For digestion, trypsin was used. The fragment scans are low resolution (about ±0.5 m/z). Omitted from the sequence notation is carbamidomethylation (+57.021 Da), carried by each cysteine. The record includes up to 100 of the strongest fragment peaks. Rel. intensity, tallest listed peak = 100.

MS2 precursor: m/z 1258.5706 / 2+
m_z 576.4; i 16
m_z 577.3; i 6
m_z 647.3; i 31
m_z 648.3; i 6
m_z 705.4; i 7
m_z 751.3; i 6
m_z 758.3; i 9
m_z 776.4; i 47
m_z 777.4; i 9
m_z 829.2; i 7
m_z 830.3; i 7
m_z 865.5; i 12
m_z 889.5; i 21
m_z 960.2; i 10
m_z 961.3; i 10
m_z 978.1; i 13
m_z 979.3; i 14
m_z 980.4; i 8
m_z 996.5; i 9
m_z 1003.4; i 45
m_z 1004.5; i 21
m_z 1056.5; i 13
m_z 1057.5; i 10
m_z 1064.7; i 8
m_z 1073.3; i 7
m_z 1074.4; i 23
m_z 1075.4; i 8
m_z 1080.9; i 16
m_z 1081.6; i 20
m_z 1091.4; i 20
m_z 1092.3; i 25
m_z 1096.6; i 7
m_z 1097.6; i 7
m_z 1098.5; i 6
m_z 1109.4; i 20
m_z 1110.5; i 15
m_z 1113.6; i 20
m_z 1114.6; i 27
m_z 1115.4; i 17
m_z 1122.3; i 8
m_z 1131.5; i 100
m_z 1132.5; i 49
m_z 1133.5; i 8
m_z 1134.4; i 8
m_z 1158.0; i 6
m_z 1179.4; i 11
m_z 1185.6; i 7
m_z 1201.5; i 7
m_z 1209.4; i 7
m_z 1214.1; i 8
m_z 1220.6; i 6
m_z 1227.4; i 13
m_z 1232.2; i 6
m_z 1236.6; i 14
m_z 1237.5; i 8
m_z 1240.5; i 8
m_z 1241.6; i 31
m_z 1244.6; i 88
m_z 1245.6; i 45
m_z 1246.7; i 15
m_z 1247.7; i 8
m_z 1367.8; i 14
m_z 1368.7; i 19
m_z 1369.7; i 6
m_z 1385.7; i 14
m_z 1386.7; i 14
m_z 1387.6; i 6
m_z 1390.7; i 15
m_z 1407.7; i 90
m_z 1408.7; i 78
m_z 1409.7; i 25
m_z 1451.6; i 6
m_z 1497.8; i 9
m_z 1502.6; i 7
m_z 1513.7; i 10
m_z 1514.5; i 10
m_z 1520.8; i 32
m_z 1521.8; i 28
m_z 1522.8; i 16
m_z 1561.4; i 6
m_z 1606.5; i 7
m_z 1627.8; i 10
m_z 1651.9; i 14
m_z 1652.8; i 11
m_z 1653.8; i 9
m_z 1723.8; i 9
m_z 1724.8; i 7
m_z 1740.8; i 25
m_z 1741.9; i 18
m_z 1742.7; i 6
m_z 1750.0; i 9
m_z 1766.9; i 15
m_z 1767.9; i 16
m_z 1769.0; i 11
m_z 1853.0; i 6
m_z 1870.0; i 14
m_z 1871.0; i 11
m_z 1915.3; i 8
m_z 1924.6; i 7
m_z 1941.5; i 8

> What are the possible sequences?
SANSDQFDMLYIQNIEAGNEEK (confidence 99%)

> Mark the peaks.
y5 = 576.4 | y5 iso1 = 577.3 | y6 = 647.3 | y6 iso1 = 648.3 | y7-H2O = 758.3 | y7 = 776.4 | y7 iso1 = 777.4 | y8 = 889.5 | b9-NH3 = 979.3 | b9-NH3 iso1 = 980.4 | b9 = 996.5 | y9 = 1003.4 | y9 iso1 = 1004.5 | b10-H2O = 1091.4 | b10 = 1109.4 | b10 iso1 = 1110.5 | y10-H2O or y19-H2O²⁺ = 1113.6 | y10 = 1131.5 | y10 iso1 = 1132.5 | y20²⁺ = 1179.4 | y11 = 1244.6 | y11 iso1 = 1245.6 | b12 = 1385.7 | b12 iso1 = 1386.7 | y12 = 1407.7 | y12 iso1 = 1408.7 | y13-H2O = 1502.6 | b13 = 1513.7 | b13 iso1 = 1514.5 | y13 = 1520.8 | y13 iso1 = 1521.8 | b14 = 1627.8 | y14 = 1651.9 | y14 iso1 = 1652.8 | b15-NH3 = 1723.8 | b15-NH3 iso1 = 1724.8 | b15 = 1740.8 | b15 iso1 = 1741.9 | y15 = 1766.9 | y15 iso1 = 1767.9

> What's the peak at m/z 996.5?
Ion: b9. m/z: 996.5. Corresponds to the first 9 residues (SANSDQFDM), charge 1+.

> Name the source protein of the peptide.
Cadherin-23 (CGI_10020448, K1R965), residues 313 to 334.

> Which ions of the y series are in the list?
y5, y6, y7, y8, y9, y10, y11, y12, y13, y14, y15 and y20.

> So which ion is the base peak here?
The m/z 1131.5 peak is y10, meaning the last 10 residues (QNIEAGNEEK), charge 1+.